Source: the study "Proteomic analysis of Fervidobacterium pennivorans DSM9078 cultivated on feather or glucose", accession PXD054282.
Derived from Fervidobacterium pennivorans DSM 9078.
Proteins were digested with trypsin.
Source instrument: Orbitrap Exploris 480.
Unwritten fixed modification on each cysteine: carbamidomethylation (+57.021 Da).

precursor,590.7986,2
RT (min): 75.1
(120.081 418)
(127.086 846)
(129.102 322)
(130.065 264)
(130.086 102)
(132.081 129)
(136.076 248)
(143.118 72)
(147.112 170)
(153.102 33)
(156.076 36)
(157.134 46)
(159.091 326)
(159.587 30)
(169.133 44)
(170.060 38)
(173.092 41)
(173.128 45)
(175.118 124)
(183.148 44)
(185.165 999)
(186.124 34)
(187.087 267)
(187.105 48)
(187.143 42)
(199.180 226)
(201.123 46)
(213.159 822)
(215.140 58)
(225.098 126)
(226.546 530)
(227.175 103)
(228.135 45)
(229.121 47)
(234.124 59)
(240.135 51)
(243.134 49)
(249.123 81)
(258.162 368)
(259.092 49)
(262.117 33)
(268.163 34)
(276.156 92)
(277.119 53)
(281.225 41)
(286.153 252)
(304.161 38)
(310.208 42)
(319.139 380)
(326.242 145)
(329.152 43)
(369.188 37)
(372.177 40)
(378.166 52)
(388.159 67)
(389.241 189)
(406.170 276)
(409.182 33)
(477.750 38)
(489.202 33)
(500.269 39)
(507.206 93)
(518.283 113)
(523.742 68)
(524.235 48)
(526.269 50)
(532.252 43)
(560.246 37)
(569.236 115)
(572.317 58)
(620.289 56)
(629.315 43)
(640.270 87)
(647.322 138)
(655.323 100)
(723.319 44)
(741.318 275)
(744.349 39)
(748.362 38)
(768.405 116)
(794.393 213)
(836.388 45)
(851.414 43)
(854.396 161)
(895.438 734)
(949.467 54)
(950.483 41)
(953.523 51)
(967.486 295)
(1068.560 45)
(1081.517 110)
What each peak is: 147.112 -> y1+ | 276.156 -> y2+ | 389.241 -> y3+ | 518.283 -> y4+ | 647.322 -> y5+ | 794.393 -> y6+ | 895.438 -> y7+ | 1081.517 -> y8+ | 286.153 -> b2+ | 129.102 -> y1-H2O+ | 130.086 -> y1-NH3+ | 500.269 -> y4-H2O+ | 629.315 -> y5-H2O+ | 532.252 -> y8-H2O++ | 369.188 -> b3-H2O+ | 258.162 -> a2+ | 372.177 -> internal EEL | 378.166 -> internal TFE | 507.206 -> internal TFEE | 120.081 -> imm. F | 159.091 -> imm. W
Top candidate: VWTFEELEK, probability 99%
Modified residues: none
Matched intensity: 31%
Bonds covered: 8 of 8
Neutral mass: 1179.583 Da
Order not shown by the fragments: none